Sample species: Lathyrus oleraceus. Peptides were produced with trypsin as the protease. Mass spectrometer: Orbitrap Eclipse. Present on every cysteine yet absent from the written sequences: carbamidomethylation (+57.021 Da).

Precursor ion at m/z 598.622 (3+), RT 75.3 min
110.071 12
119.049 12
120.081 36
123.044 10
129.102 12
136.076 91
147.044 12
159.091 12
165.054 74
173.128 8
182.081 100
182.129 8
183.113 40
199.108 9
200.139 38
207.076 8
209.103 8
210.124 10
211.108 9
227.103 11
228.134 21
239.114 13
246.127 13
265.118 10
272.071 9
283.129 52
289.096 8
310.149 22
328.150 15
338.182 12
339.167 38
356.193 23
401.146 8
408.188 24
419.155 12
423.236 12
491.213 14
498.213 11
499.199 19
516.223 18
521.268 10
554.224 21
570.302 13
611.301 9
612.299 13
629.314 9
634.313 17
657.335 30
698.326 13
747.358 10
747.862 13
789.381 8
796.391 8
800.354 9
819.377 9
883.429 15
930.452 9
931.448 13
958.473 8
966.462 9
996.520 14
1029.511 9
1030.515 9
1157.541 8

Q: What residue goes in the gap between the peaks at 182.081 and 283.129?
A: gap=101.048; residue=threonine (T); residue mass=101.048

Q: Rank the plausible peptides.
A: QVQCISFIAHTPETY
Confidence in the match: near certain

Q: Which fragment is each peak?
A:
ion	m/z
y1 +Y	182.081
y2 +T	283.129
y8	931.448
b2 +QV	228.134
b3 +Q	356.193
b4 +C	516.223
b5 +I	629.314
y2-H2O	265.118
y4-H2O	491.213
y7-H2O	800.354
b2-H2O	210.124
b2-NH3	211.108
b3-H2O	338.182
b3-NH3	339.167
b4-H2O	498.213
b4-NH3	499.199
b5-H2O	611.301
b6-H2O	698.326
b8-H2O	958.473
b9-H2O	1029.511
b11-H2O(2+)	634.313
b13-H2O(2+)	747.358
b13-NH3(2+)	747.862
a2	200.139
internal TP	199.108
internal AH	209.103
internal PE	227.103
internal HT	239.114
internal QC	289.096
internal AHT	310.149
internal TPE	328.150
internal IAHT	423.236
imm(H)	110.071
imm(F)	120.081
imm(Y)	136.076
b9-H2O 13C	1030.515

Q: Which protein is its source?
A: Ribulose bisphosphate carboxylase small subunit, chloroplastic (RBCS, A0A9D5BGR9, Pisum sativum), residues 166 to 180.

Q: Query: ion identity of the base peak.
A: m/z 182.081 is due to y1, that is, the last residue (Y), charge 1+.